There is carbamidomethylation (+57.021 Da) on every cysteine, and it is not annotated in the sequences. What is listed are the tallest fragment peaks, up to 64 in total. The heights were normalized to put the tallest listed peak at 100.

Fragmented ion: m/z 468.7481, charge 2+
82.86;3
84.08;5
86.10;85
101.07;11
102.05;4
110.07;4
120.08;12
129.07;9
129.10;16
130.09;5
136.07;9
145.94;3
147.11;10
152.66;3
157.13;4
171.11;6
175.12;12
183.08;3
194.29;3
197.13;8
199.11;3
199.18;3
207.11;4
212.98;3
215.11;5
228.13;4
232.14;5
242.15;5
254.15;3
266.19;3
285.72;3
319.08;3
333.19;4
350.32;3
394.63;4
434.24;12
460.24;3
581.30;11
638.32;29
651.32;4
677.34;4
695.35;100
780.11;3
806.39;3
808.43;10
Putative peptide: GALGGFTTGR
Confidence in the match: firm
Elemental formula: C40H65N13O13; Monoisotopic mass: 935.4825 Da; Precursor error: -0.9 ppm; Share of listed intensity explained: 72%; Cleavages seen: 8 of 9; Taxon: Prevotella intermedia; Observed mass: 935.482 Da; Termini: one end was not made by the enzyme; Residues the ladder does not order: G1-A2
Labelled peaks: imm(L/I) 86.10, a2 101.07, imm(F) 120.08, b2 129.07, int(LG) 171.11, y1 175.12, y2-NH3 215.11, int(LGG) 228.13, y2 232.14, b3 242.15, y3 333.19, y4 434.24, y5 581.30, y6 638.32, y7-H2O 677.34, y7 695.35, y8 808.43

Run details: The specimen is from Prevotella intermedia ATCC 25611 = DSM 20706. Experimental condition: strain: ATCC 25611; medium: brain-heart infusion and tryptic soy broth with hemin, vitamin K and cysteine; time: 24 h growth. The peptides result from digestion with trypsin. The measurements were made on Orbitrap Fusion Lumos.